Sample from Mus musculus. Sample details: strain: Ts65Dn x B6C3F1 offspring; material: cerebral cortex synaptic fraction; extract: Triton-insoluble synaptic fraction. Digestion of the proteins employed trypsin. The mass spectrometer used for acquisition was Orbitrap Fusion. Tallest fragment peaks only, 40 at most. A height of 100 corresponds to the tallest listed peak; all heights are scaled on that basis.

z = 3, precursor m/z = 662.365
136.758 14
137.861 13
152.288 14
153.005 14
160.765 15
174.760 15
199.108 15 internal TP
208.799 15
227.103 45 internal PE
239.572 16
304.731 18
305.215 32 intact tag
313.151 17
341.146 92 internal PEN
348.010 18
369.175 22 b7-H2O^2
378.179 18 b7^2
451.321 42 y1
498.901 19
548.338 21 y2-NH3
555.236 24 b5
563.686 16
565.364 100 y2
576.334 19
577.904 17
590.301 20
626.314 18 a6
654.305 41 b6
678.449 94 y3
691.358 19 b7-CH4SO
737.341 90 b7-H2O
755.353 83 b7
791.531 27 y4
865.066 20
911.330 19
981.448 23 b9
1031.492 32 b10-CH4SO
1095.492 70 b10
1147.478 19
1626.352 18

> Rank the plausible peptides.
  M(ox)VHGNVTPENVILNK(tmtpro) [0.98]

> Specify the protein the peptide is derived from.
SCY1-like protein 2 (Scyl2, Q8CFE4), residues 174 to 188.

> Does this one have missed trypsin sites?
The peptide contains none.

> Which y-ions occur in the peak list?
y1, y2, y3 and y4.